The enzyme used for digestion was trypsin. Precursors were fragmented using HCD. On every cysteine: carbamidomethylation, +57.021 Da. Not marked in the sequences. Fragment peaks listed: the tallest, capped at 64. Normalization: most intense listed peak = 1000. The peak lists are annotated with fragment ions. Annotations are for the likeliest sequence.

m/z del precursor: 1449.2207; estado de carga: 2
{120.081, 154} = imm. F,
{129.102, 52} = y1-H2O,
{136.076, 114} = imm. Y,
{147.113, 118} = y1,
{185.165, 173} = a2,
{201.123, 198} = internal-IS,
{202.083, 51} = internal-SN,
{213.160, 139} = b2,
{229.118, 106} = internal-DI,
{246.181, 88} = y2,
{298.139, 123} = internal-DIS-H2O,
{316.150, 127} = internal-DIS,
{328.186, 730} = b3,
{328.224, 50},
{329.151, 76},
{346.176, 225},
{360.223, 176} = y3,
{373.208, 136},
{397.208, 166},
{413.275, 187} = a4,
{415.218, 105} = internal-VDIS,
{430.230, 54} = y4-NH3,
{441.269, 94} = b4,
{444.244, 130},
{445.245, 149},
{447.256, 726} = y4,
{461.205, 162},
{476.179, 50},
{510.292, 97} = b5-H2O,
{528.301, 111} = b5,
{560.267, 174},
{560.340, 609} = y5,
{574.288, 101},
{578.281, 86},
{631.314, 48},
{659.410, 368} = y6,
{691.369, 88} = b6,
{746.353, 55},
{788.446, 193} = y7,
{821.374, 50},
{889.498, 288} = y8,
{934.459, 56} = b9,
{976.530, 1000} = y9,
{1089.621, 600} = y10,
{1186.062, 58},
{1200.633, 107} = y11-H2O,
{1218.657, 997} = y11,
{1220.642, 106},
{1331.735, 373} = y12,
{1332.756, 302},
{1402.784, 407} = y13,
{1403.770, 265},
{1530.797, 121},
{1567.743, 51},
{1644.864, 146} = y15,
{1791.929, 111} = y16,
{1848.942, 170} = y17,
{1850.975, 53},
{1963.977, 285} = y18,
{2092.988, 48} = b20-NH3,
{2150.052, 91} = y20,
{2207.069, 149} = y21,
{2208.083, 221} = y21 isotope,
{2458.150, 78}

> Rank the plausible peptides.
{"LVDISYGGEN[+0.9840]GFNQAIELSTEVLSNVK": "firm"}

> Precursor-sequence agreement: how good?
The calculated value is m/z 1449.2244, and the resulting error is -2.5 ppm.

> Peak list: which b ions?
b2, b3, b4, b5, b6 and b9.